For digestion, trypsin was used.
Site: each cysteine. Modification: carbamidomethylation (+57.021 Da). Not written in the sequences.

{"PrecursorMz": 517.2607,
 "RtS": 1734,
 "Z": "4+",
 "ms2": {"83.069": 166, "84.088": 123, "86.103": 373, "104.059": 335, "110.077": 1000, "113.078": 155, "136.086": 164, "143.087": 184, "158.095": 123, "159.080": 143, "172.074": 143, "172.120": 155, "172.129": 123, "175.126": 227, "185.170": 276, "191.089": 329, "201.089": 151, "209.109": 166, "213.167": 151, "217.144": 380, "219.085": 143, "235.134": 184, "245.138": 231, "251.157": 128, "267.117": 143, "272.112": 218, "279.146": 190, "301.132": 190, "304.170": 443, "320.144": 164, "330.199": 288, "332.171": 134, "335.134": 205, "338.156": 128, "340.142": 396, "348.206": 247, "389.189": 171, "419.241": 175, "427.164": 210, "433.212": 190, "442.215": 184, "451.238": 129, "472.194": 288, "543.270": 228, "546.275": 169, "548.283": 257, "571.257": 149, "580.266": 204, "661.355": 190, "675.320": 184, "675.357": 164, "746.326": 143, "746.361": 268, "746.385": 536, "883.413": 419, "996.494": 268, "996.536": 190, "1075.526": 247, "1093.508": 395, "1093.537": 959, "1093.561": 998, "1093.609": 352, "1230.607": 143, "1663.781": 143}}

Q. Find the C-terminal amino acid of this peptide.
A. The residue is arginine (R).

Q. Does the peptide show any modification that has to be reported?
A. No, nothing to report.

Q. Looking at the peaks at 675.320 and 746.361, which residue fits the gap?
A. Difference 71.041, in line with alanine (A) (residue mass 71.037).

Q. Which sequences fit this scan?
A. {"ASMLVNGYHPLHAELEER": "99%"}

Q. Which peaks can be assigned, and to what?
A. 304.170 -> y2 +ER, 433.212 -> y3 +E, 546.275 -> y4 +L, 675.320 -> y5 +E, 338.156 -> y5^2+, 746.361 -> y6 +A, 883.413 -> y7 +H, 442.215 -> y7^2+, 996.494 -> y8 +L, 1093.561 -> y9 +P, 1230.607 -> y10 +H, 1663.781 -> y14, 159.080 -> b2 +AS, 158.095 -> y1-NH3, 1075.526 -> y9-H2O, 272.112 -> b3-H2O, 335.134 -> internal NGY, 419.241 -> internal PLHA, 472.194 -> internal NGYH, 548.283 -> internal PLHAE, 661.355 -> internal PLHAEL

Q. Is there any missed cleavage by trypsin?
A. No, none.

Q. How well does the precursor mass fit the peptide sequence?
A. Calculation gives m/z 517.2586, hence an error of +4.1 ppm.

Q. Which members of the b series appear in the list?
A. b2.

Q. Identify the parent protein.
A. 8-amino-7-oxononanoate synthase (HP_0598, O25320, Helicobacter pylori), residues 60 to 77.